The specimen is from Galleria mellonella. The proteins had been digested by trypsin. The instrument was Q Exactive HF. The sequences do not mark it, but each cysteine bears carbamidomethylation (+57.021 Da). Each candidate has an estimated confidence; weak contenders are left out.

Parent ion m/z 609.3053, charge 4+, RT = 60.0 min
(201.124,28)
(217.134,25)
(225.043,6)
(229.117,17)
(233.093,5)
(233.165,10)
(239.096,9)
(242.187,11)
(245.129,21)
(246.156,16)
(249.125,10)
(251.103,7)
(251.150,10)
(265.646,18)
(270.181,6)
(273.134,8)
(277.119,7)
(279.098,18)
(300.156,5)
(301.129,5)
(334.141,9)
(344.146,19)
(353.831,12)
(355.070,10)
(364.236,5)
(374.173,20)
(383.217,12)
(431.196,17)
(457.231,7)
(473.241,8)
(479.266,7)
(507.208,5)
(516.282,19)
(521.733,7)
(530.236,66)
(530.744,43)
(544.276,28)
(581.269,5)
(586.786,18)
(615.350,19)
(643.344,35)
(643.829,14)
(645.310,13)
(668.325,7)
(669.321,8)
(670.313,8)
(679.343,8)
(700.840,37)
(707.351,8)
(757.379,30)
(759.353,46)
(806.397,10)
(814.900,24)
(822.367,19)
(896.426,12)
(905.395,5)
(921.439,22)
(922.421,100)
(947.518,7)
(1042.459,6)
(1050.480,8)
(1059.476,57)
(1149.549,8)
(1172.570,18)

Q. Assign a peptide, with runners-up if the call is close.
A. VPFEGLYDLDIIHYNDFHAR [confident, 99%]

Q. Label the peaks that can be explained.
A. 201.124 internal DL-CO, 217.134 internal PF-CO, 229.117 internal DL, 245.129 internal PF, 246.156 y2+, 249.125 internal FE-CO, 251.103 internal YD-CO, 251.150 internal IH, 265.646 y4++, 273.134 internal HY-CO, 277.119 internal FE, 279.098 internal YD, 300.156 internal EGL, 301.129 internal HY, 334.141 internal FEG, 344.146 internal DLD, 353.831 y8+++, 364.236 internal IIH, 374.173 internal PFE, 383.217 y3+, 431.196 internal PFEG, 457.231 internal DLDI, 473.241 b4+, 479.266 internal DIIH, 507.208 internal YDLD, 521.733 y8-NH3++, 530.236 y8++, 544.276 internal PFEGL, 586.786 y9++, 615.350 a6+, 643.344 b6+, 645.310 y5+, 700.840 y11++, 757.379 y12++, 759.353 y6+, 806.397 b7+, 814.900 y13++, 896.426 y14++, 905.395 y7-NH3+, 921.439 b8+, 922.421 y7+, 1042.459 y8-NH3+, 1059.476 y8+, 1149.549 b10+, 1172.570 y9+

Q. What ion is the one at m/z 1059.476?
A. The m/z 1059.476 peak is y8+, meaning the last 8 residues (HYNDFHAR), charge 1+.